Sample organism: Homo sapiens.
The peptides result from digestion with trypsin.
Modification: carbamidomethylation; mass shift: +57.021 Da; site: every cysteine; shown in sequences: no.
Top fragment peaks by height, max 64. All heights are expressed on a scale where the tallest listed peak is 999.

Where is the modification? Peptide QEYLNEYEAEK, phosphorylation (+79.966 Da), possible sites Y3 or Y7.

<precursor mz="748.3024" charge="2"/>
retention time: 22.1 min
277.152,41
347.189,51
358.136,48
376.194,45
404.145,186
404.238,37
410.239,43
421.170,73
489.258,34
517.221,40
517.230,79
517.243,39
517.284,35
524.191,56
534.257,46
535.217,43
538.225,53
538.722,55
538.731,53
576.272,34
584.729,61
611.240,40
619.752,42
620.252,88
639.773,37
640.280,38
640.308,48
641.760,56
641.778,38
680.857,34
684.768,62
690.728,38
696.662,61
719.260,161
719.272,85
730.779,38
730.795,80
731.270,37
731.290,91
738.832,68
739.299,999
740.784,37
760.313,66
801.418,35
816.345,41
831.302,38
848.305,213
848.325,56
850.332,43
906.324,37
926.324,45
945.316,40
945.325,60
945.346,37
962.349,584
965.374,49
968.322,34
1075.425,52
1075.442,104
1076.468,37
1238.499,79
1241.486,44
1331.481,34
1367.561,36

The modification sits at Y7, so the peptide is QEYLNEY(ph)EAEK. Ion evidence (y5 at 719.260, y6 at 848.305 and y7 at 962.349) fits Y7, not Y3.

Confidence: 0.99
Peaks accounted for:
739.299	p-H2O++
962.349	y7
848.305	y6
404.145	b3-NH3
719.260	y5
1075.442	y8
1238.499	y9
517.230	b4-NH3
421.170	b3
760.313	b6-NH3
945.325	y7-NH3
538.722	y8++ iso1
538.225	y8++
538.731	y8++ iso1
347.189	y3
534.257	b4
619.752	y9++
277.152	int YL
611.240	y9-NH3++
1367.561	y10
1331.481	b10-H2O